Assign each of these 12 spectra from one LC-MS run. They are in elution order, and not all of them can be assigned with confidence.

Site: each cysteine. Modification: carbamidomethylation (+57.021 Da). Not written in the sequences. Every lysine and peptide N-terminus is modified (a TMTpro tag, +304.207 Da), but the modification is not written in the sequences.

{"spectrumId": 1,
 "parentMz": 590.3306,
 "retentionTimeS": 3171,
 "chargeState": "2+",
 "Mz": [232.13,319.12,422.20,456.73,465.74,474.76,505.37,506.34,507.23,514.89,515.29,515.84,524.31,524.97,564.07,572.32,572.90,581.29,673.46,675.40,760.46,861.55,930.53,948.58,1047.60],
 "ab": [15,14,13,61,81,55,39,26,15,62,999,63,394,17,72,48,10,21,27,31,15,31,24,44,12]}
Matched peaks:
232.13,y(2) +VN
319.12,y(3) +S
675.40,y(7)
505.37,b(2) +SL
673.46,b(4) +PA
760.46,b(5) +S
861.55,b(6) +T
948.58,b(7) +S
1047.60,b(8) +V
930.53,b(7)-H2O
581.29,parent-H2O²⁺
Call: SLPASTSVN
How sure: 0.90
Also possible: n/a
Elemental formula: C44[13C]7H87N11[15N]2O18 | Error: -0.1 ppm | Intensity explained: 12% | Cleavages seen: 6 of 8 | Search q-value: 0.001 | From protein: Uncharacterized protein (KY5_3090, A0A291Q967) | Neutral mass: 1178.647 Da

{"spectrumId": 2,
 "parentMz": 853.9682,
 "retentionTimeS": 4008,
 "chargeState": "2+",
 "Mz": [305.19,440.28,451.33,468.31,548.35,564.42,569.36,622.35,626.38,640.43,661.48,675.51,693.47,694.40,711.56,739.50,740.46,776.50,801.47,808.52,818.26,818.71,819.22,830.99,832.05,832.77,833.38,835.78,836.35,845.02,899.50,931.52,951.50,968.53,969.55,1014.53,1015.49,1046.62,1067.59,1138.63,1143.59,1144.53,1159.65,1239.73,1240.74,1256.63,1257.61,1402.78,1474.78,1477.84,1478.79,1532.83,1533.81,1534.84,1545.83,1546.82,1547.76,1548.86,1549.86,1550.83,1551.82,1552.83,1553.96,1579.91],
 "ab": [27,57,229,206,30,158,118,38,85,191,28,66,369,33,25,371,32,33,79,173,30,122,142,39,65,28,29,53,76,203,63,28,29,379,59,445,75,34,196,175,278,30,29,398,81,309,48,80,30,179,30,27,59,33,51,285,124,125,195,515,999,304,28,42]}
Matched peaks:
451.33,y(1) +K
564.42,y(2) +L
693.47,y(3) +E
808.52,y(4) +D
968.53,y(5) +C
1067.59,y(6) +V
1138.63,y(7) +A
1239.73,y(8) +T
468.31,b(1) +Y
569.36,b(2) +T
640.43,b(3) +A
739.50,b(4) +V
899.50,b(5) +C
1014.53,b(6) +D
1143.59,b(7) +E
1256.63,b(8) +L
675.51,y(3)-H2O
951.50,y(5)-NH3
622.35,b(3)-H2O
440.28,a(1)
711.56,a(4)
845.02,parent-H2O²⁺
694.40,y(3)+i
740.46,b(4)+i
969.55,y(5)+i
1015.49,b(6)+i
1144.53,b(7)+i
1240.74,y(8)+i
1257.61,b(8)+i
Call: YTAVCDELK
How sure: 0.99
Also possible: n/a
Elemental formula: C63[13C]14H125N13[15N]4O23S | Error: +0.7 ppm | Intensity explained: 54% | Cleavages seen: 8 of 8 | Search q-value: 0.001 | From protein: Uncharacterized protein (KY5_6407c, A0A291QJ05) | Neutral mass: 1705.922 Da

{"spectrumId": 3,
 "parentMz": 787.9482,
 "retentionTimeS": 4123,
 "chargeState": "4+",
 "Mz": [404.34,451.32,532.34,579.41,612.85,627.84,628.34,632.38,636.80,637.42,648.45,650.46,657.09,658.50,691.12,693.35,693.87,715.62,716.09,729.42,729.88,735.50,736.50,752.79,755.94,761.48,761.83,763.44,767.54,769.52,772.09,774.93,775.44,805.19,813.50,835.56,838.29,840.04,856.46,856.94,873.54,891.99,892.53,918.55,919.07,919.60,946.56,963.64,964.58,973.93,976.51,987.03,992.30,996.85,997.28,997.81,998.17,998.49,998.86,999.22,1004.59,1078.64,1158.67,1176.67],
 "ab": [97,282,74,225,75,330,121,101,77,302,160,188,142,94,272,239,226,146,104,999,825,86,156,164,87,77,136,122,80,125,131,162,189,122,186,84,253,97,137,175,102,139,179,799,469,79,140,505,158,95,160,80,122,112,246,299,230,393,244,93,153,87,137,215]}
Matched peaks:
451.32,y(1) +K
637.42,y(3) +GE
736.50,y(4) +V
835.56,y(5) +V
963.64,y(6) +Q
1078.64,y(7) +D
918.55,y(11)²⁺
612.85,y(11)³⁺
987.03,y(12)²⁺ +H
840.04,y(18)³⁺
404.34,b(1) +V
632.38,b(3) +LD
1004.59,b(7)
1176.67,b(9) +AT
763.44,b(12)²⁺ +HPD
729.42,b(15)³⁺ +LKD
946.56,y(6)-NH3
1158.67,b(9)-H2O
964.58,y(6)+i
Call: VLDTGVDATHPDLKDQVVGEK
How sure: 0.99
Also possible: n/a
Elemental formula: C120[13C]21H233N29[15N]6O44 | Error: +1.3 ppm | Intensity explained: 36% | Cleavages seen: 12 of 20 | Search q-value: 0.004 | From protein: Peptidase S8/S53 domain-containing protein (KY5_5080, A0A291QEW0) | Neutral mass: 3147.764 Da

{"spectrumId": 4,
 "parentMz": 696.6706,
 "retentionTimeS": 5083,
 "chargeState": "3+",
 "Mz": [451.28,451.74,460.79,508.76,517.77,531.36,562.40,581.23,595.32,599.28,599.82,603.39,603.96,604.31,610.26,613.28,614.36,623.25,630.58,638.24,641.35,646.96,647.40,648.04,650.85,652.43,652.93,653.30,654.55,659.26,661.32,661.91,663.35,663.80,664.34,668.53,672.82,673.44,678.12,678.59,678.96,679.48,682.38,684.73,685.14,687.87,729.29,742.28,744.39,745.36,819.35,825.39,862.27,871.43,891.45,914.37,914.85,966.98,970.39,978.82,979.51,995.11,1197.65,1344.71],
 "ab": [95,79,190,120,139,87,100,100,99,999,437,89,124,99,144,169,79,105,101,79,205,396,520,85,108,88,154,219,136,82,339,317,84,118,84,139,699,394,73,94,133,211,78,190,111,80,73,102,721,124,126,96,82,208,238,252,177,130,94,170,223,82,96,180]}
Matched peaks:
647.40,y(6)
744.39,y(7) +P
891.45,y(8) +F
562.40,b(2) +WA
1197.65,b(7)
599.28,b(7)²⁺
1344.71,b(8) +F
672.82,b(8)²⁺
745.36,y(7)+i
Call: WAEQTNYFPGQNSEL
How sure: 0.90
Also possible: n/a
Elemental formula: C88[13C]7H135N21[15N]2O30 | Error: -1.0 ppm | Intensity explained: 31% | Cleavages seen: 4 of 14 | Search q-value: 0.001 | From protein: Sugar ABC transporter, sugar-binding protein (KY5_1999c, A0A291Q6B2) | Neutral mass: 2086.990 Da

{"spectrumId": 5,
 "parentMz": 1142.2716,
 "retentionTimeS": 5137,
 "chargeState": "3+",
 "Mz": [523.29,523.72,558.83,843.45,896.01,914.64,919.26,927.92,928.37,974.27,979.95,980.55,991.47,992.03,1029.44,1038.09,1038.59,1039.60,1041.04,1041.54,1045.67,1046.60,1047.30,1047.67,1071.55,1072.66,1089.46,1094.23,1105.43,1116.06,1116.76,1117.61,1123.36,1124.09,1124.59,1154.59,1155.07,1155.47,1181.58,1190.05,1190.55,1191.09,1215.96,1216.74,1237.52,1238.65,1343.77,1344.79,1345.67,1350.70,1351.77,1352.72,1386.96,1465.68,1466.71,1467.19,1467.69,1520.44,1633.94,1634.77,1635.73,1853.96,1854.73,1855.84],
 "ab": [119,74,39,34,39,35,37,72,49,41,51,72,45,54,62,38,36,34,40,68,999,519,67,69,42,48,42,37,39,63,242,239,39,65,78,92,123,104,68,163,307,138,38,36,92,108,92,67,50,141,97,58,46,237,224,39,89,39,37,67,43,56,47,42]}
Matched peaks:
1045.67,y(7)
523.29,y(7)²⁺
1116.76,y(8) +A
558.83,y(8)²⁺
1343.77,y(10) +QV
896.01,y(15)²⁺
979.95,y(17)²⁺ +PA
1094.23,y(19)²⁺ +LD
1467.19,y(26)²⁺
1237.52,b(9)
1350.70,b(10) +L
1465.68,b(11) +D
1633.94,b(13) +PA
1853.96,b(15) +GY
991.47,b(17)²⁺ +GA
1041.04,b(18)²⁺ +V
1155.07,b(20)²⁺ +QV
1190.55,b(21)²⁺ +A
1238.65,b(22)²⁺ +P
1046.60,y(7)+i
1344.79,y(10)+i
1351.77,b(10)+i
1466.71,b(11)+i
Call: SVAAECTDVLDPAGYGAVQVAPPAESLK with an M+1 precursor
How sure: 0.90
Also possible: n/a
Elemental formula: C138[13C]14H245N33[15N]4O49S | Intensity explained: 59% | Cleavages seen: 11 of 27 | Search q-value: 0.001 | From protein: Alpha-amylase (KY5_2222, A0A291Q620) | Neutral mass: 3423.793 Da (M+1 peak)

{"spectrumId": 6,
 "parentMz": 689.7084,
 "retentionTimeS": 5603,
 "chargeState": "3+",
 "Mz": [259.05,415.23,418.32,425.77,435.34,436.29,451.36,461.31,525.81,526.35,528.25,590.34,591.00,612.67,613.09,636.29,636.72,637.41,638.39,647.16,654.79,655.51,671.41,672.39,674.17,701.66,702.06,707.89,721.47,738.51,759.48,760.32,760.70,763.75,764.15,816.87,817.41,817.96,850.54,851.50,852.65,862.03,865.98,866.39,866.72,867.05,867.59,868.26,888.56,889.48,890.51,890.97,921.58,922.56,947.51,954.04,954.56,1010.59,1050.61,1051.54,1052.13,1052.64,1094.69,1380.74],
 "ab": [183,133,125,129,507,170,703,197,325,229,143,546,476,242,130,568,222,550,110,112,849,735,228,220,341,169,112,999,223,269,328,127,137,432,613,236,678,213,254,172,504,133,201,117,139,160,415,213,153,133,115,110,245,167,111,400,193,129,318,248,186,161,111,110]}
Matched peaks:
435.34,y(3) +FLR
759.48,y(7)
888.56,y(8) +E
674.17,y(12)²⁺
418.32,b(1) +L
721.47,b(4) +VGF
850.54,b(5) +E
921.58,b(6) +A
1050.61,b(7) +E
590.34,b(8)²⁺ +E
654.79,b(9)²⁺ +E
817.41,b(13)²⁺
671.41,y(6)-NH3
436.29,y(3)+i
760.32,y(7)+i
851.50,b(5)+i
922.56,b(6)+i
1051.54,b(7)+i
Call: LVGFEAEEEAPGVFLR
How sure: 0.99
Also possible: n/a
Elemental formula: C89[13C]7H148N20[15N]2O28 | Error: +1.2 ppm | Intensity explained: 32% | Cleavages seen: 8 of 15 | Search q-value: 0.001 | From protein: NADH-quinone oxidoreductase (KY5_4713, A0A291QDF5) | Neutral mass: 2066.103 Da

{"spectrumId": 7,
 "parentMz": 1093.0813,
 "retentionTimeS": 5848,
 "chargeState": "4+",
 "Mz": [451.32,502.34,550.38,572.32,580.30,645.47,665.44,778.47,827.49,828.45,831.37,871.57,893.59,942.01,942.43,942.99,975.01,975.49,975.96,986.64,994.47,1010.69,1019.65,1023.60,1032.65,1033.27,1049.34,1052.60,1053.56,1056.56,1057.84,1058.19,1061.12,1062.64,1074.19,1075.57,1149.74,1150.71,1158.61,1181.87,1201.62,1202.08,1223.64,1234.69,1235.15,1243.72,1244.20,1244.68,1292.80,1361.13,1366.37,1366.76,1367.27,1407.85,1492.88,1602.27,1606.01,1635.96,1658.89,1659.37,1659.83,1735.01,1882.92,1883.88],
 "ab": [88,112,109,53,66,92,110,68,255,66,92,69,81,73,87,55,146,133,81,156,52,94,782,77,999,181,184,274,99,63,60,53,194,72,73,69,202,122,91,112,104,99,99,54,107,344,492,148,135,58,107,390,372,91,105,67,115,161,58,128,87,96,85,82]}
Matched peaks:
572.32,y(5)
827.49,y(8) +PSA
1052.60,y(10) +PQ
1223.64,y(12) +GN
893.59,y(18)²⁺
1882.92,y(19) +P
942.43,y(19)²⁺
1158.61,y(20)²⁺ +K
1201.62,y(21)²⁺ +S
1074.19,y(28)³⁺
645.47,b(4)
871.57,b(6) +LL
986.64,b(7) +D
1149.74,b(8) +Y
1243.72,b(17)²⁺
1659.37,b(26)²⁺
1366.37,y(24)-H2O²⁺
828.45,y(8)+i
1053.56,y(10)+i
1150.71,b(8)+i
1883.88,y(19)+i
Call: GALVLLDYPDEEFTVSKPAGSSLFGNPQPSASNVPR with an M+1 precursor
How sure: 0.90
Also possible: n/a
Elemental formula: C184[13C]14H309N45[15N]4O61 | Intensity explained: 28% | Cleavages seen: 12 of 35 | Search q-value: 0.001 | From protein: Peptidase M6-like domain-containing protein (KY5_8028c, A0A291QND1) | Neutral mass: 4368.296 Da (M+1 peak)

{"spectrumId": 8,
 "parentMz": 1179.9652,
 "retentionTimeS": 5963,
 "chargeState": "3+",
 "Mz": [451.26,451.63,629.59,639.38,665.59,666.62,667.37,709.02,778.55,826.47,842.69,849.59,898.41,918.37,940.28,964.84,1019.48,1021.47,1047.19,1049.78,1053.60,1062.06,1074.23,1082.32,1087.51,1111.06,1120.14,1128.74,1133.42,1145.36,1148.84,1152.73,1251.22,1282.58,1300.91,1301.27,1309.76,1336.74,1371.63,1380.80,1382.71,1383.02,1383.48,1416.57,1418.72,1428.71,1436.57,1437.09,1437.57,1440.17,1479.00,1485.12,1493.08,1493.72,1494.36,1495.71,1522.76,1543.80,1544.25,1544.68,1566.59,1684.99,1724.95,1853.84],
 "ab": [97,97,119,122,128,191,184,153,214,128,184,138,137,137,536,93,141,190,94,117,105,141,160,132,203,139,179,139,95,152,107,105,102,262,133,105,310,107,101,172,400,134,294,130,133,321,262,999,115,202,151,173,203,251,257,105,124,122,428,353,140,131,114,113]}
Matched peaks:
451.26,y(1) +K
665.59,y(3) +IT
778.55,y(4) +L
849.59,y(5) +A
709.02,y(12)²⁺
842.69,y(15)²⁺ +GPL
1049.78,y(19)²⁺
1128.74,y(21)²⁺ +TG
826.47,b(4)
940.28,b(5) +N
1152.73,b(7) +PD
1382.71,b(9) +ET
1724.95,b(13)
1853.84,b(14) +E
1145.36,b(19)²⁺
1437.09,b(26)²⁺
1493.72,b(27)²⁺ +I
1544.25,b(28)²⁺ +T
1019.48,b(6)-H2O or y(7)
Call: FICTNPDETGPSTEGPLPATGAVAALITK with an M+1 precursor
How sure: 0.85
Also possible: FICTN(deam)PDETGPSTEGPLPATGAVAALITK 0.10
Elemental formula: C144[13C]14H256N34[15N]4O50S | Intensity explained: 38% | Cleavages seen: 15 of 28 | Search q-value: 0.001 | From protein: Putative NagD-like phosphatase, Actinobacterial subfamily (KY5_2994c, A0A291Q8Q6) | Neutral mass: 3536.874 Da (M+1 peak)

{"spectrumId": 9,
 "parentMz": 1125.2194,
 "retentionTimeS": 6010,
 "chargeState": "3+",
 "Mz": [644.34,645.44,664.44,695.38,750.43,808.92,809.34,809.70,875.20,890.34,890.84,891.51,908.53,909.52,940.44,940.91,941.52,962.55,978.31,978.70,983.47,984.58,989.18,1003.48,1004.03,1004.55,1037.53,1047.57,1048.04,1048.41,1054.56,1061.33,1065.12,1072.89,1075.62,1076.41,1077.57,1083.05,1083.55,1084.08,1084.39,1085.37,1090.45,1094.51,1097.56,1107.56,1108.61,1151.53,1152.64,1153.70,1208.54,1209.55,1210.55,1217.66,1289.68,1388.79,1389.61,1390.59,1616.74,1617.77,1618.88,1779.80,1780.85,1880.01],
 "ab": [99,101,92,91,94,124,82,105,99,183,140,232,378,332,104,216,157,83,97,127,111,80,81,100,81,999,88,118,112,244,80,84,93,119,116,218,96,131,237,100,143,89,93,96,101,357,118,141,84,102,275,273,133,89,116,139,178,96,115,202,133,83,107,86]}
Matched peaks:
664.44,y(6)
908.53,y(8) +PF
1037.53,y(9) +E
1094.51,y(10) +G
1151.53,y(11) +G
1208.54,y(12) +G
1075.62,b(6)
1289.68,b(8) +DV
1388.79,b(9) +V
1616.74,b(11) +DL
1779.80,b(12) +Y
983.47,b(14)²⁺ +VS
891.51,y(8)-NH3
1047.57,b(16)²⁺ or a(6)
1083.05,b(17)²⁺ or y(22)-H2O²⁺
1389.61,b(24)-H2O²⁺ or y(15)-H2O
1152.64,y(11)+i
1780.85,b(12)+i
Call: TYDYEVDVVDLYVSGAAGGGEPFSSTLTR with an M+1 precursor
How sure: 0.90
Also possible: n/a
Elemental formula: C144[13C]7H227N33[15N]2O52 | Intensity explained: 27% | Cleavages seen: 12 of 28 | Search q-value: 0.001 | From protein: Riboflavin biosynthesis protein (KY5_5856, A0A291QHB0) | Neutral mass: 3372.636 Da (M+1 peak)

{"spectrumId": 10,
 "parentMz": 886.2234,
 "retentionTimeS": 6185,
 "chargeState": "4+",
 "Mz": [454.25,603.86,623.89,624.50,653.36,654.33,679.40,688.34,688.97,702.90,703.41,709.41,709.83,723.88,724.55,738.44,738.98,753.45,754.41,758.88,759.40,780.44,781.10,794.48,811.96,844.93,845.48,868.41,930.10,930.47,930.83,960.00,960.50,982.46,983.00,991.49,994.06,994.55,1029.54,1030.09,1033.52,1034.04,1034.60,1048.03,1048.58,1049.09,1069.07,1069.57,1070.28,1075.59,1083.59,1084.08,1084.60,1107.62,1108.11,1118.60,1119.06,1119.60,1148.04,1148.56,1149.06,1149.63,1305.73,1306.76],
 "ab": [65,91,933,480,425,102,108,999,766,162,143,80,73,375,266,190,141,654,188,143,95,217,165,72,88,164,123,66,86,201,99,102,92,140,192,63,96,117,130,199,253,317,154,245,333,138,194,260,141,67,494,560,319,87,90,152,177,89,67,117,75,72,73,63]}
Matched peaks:
623.89,y(9)²⁺
688.34,y(10)²⁺ +E
723.88,y(11)²⁺ +A
780.44,y(12)²⁺ +I
844.93,y(13)²⁺ +E
960.00,y(15)²⁺ +ET
1033.52,y(16)²⁺ +F
1069.07,y(17)²⁺ +A
1119.06,y(18)²⁺ +V
930.47,y(24)³⁺
753.45,b(4)
454.25,b(6)²⁺ +PG
1305.73,b(10)
653.36,b(10)²⁺
991.49,b(16)²⁺
1048.03,b(17)²⁺ +I
1083.59,b(18)²⁺ +A
1148.56,b(19)²⁺ +E
982.46,b(16)-H2O²⁺
754.41,b(4)+i
1306.76,b(10)+i
Call: SDFVPGLEGVVAFETEIAEPDKEGGALR with an M+1 precursor
How sure: 0.90
Also possible: n/a
Elemental formula: C146[13C]14H252N34[15N]4O51 | Intensity explained: 46% | Cleavages seen: 11 of 27 | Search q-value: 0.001 | From protein: Putative citrate synthase 2 (KY5_3574, A0A291QAD6) | Neutral mass: 3540.864 Da (M+1 peak)

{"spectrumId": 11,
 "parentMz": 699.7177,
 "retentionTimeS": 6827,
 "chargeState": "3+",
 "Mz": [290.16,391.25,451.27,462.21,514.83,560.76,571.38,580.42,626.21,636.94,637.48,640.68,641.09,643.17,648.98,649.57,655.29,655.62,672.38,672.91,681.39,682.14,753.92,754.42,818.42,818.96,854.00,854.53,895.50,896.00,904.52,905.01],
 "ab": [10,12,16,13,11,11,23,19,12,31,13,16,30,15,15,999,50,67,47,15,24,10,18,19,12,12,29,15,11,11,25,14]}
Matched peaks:
636.94,b(9)²⁺
672.38,b(10)²⁺ +A
854.00,b(13)²⁺ +YEA
904.52,b(14)²⁺ +T
571.38,b(8)-H2O²⁺
Call: LADELVTLLAYEATRD
How sure: 0.90
Also possible: n/a
Elemental formula: C87[13C]7H154N20[15N]2O31 | Error: -0.6 ppm | Intensity explained: 10% | Cleavages seen: 4 of 15 | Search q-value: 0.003 | From protein: Uracil phosphoribosyltransferase (upp, A0ABY3WU00) | Neutral mass: 2096.131 Da

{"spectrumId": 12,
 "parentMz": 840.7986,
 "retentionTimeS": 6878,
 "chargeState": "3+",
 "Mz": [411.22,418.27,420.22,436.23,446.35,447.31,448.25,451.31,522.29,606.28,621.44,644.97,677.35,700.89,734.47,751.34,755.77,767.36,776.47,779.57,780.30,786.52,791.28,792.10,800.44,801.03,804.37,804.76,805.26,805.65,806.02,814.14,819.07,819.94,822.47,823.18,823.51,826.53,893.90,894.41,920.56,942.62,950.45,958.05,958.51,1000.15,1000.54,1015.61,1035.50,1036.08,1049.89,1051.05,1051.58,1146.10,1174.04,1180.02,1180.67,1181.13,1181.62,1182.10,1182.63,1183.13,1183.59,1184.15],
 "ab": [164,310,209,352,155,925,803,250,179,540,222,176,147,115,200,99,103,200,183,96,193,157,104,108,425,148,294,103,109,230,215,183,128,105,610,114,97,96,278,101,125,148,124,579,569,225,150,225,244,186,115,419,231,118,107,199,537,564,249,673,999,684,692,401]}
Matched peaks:
451.31,y(1) +K
522.29,y(2) +A
621.44,y(3) +V
734.47,y(4) +I
920.56,y(6) +GE
958.05,y(16)²⁺
1015.61,y(17)²⁺ +D
1051.05,y(18)²⁺ +A
420.22,b(1) +D
606.28,b(3) +AD
677.35,b(4) +A
776.47,b(5) +V
700.89,b(11)²⁺
751.34,b(12)²⁺ +T
801.03,b(13)²⁺ +V
893.90,b(15)²⁺ +GE
950.45,b(16)²⁺ +I
1000.15,b(17)²⁺ +V
1035.50,b(18)²⁺ +A
942.62,b(7)-H2O
792.10,b(13)-H2O²⁺
Call: DADAVLAAFAETVGEIVAK plus a sodium ion in place of a proton (+21.982 Da), site not determined
How sure: 0.40
Also possible: n/a
Neutral mass: 2519.374 Da

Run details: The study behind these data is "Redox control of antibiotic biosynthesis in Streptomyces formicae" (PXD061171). Sample organism: Streptomyces formicae. Sample details: material: whole-cell biomass; medium: SFM agar; time: 5 days growth. Enzyme used for proteolysis: trypsin. Instrument: Orbitrap Eclipse, CID. Fragment m/z values are accurate only to about 0.5.